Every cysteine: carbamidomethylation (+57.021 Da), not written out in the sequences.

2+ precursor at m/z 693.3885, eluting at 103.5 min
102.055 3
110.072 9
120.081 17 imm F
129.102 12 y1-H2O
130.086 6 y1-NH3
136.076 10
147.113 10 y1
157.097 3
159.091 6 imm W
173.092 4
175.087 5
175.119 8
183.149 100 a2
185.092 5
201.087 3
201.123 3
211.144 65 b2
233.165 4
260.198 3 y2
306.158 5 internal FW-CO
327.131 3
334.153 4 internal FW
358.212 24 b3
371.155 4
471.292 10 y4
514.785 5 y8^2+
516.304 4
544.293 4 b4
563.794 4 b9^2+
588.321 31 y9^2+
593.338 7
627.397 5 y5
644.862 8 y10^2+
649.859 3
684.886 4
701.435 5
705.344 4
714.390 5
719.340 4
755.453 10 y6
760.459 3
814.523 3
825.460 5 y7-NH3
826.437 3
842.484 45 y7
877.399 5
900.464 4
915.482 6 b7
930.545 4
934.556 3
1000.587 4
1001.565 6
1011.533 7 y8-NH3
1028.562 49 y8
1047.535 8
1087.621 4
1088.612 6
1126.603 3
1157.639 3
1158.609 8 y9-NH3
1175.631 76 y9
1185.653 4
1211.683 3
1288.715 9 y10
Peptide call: PIFWSQRPNLK
Certainty: very strong, 99%
Modified residues: none | Elemental formula: C66H100N18O15 | Monoisotopic mass: 1384.7616 Da | Precursor mass error: +0.6 ppm | Share of listed intensity explained: 76% | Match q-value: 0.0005 | Protein match: Phosphatidylinositol-3-phosphatase SAC1 (Sacm1l, Q9EP69) | Location: 261-271 | Taxon: Mus musculus | Precursor neutral mass: 1384.762 Da | Peptide ends: one end was not made by the enzyme | Order not fixed by the main ion series: P8-N9

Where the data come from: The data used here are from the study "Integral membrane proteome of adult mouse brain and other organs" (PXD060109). The sample is from Mus musculus. Experimental condition: genotype: wild type; material: intestine; extract: integral membrane fraction (carbonate-extracted); time: adult. The proteins underwent trypsin digestion.